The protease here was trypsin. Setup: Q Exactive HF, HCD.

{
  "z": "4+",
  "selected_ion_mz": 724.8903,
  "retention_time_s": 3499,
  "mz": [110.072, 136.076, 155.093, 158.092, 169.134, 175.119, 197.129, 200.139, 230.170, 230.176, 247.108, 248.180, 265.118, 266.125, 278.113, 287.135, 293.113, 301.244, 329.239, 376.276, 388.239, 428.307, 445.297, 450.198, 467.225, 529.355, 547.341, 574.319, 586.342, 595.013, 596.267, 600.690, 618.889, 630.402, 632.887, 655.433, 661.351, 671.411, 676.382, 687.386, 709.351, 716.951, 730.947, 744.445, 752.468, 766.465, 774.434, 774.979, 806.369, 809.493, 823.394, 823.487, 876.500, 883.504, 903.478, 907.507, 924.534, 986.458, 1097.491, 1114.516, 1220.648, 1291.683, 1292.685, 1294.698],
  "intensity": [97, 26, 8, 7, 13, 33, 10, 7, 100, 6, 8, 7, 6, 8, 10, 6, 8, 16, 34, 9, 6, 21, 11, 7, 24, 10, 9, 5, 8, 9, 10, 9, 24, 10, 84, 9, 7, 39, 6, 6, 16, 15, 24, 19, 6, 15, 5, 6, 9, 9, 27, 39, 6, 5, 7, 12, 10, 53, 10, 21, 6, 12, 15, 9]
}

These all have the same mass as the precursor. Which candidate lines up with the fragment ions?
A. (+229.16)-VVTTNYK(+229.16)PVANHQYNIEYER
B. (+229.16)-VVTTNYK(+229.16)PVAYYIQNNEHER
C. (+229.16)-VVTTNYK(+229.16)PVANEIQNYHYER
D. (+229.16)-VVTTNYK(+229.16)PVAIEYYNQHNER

Option A.

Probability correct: 0.99
Fragment matches:
110.072: H immonium
136.076: Y immonium
158.092: y1-NH3
169.134: PV-CO internal
175.119: y1
197.129: PV internal
230.170: tag ion
265.118: EY-CO internal
266.125: HQ internal
278.113: NY internal
287.135: y2-NH3
293.113: EY internal
301.244: a1
329.239: b1
428.307: b2
450.198: y3-NH3
467.225: y3
529.355: b3
595.013: b12+++
596.267: y4
630.402: b4
632.887: b7++
709.351: y5
730.947: b9++
744.445: b5
766.465: b10++
806.369: y6-NH3
823.394: y6
823.487: b11++
883.504: b12-NH3++
907.507: b6
986.458: y7
1097.491: y8-NH3
1114.516: y8